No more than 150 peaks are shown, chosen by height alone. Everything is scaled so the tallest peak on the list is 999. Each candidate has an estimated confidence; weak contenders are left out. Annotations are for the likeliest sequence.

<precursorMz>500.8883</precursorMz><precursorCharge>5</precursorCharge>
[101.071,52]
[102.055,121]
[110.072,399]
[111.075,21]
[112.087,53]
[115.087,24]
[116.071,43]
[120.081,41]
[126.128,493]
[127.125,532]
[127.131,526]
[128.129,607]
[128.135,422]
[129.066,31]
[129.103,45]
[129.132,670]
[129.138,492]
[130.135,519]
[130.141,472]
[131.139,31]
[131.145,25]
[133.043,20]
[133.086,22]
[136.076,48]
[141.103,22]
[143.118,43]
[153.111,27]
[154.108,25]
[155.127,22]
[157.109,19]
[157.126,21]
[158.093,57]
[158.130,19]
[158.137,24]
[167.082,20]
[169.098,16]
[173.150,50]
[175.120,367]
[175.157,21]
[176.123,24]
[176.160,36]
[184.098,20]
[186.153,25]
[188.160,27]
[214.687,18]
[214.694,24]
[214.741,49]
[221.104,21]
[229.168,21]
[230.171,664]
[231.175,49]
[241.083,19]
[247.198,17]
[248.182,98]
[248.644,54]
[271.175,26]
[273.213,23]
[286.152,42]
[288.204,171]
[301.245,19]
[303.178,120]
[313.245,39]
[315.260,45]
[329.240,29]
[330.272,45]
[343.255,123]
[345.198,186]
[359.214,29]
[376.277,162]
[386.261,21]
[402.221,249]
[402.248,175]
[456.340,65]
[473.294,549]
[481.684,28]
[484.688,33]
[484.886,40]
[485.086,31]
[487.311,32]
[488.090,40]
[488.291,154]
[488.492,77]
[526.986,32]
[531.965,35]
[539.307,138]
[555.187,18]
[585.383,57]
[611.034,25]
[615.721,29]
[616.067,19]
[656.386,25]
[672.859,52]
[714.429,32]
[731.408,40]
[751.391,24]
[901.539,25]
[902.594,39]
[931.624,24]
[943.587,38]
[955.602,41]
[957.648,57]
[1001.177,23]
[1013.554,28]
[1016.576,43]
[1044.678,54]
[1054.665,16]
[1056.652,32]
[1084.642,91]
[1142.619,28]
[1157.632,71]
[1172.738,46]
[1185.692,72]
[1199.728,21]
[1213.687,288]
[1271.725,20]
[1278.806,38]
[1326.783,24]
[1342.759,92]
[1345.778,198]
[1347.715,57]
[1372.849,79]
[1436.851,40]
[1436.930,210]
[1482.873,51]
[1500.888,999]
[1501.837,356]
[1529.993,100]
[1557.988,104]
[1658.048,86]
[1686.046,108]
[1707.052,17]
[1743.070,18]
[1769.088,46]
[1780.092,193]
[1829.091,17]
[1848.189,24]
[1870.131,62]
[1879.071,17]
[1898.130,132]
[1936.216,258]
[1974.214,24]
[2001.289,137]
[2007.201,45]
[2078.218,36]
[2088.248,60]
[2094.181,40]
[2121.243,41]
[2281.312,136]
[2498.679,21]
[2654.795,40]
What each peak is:
101.07,immonium Q
102.06,immonium E
110.07,immonium H
111.08,immonium H isotope
112.09,immonium R-NH3
126.13,reporter ion
127.13,reporter ion
127.13,reporter ion
128.13,reporter ion
128.14,reporter ion
129.13,reporter ion
129.14,reporter ion
130.14,reporter ion
130.14,reporter ion
131.14,reporter ion
131.15,reporter ion
157.11,y1-H2O+
158.09,y1-NH3+
175.12,y1+
176.12,y1+ isotope
230.17,whole tag
231.18,whole tag isotope
286.15,y2-NH3+
303.18,y2+
315.26,a1+
343.26,b1+
402.25,y3+
456.34,b2+
488.09,precursor-CH4SO^5
539.31,y4+
585.38,b3+
714.43,b4+
751.39,y6-CH4SO+
1529.99,a7+
1557.99,b7+
1658.05,a8+
1686.05,b8+
1769.09,b9-CH4SO+
1898.13,b10-CH4SO+
2094.18,y13-CH4SO+
Proposed sequence: [+229.1629]-LLEEEK[+229.1629]K[+229.1629]QM[+15.9949]EHVQR
Conf.: 0.99
Competing matches: none in contention
Elemental formula: C100[13C]12H189N26[15N]3O32S
Backbone bonds with an ion: 10 of 13
Organism: Homo sapiens
Neutral mass: 2499.405 Da

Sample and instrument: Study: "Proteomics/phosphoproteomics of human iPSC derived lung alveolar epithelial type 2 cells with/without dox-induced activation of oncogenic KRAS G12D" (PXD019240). The sample comes from Homo sapiens. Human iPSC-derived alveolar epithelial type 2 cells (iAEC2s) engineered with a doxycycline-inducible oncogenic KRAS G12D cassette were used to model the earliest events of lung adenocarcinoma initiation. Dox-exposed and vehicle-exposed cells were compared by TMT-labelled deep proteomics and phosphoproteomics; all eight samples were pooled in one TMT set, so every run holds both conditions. Sample details: strain: iPSC line with NKX2-1 GFP and SFTPC tdTomato reporters; material: iPSC-derived alveolar epithelial type 2 cells; genotype: doxycycline-inducible KRAS G12D in AAVS1; extract: whole proteome; tmt mix: doxycycline vs vehicle. The peptides come from proteins digested with trypsin. The measurements were made on Q Exactive HF-X. Multiply charged fragments may be listed at their singly charged m/z, since the data were charge-deconvoluted.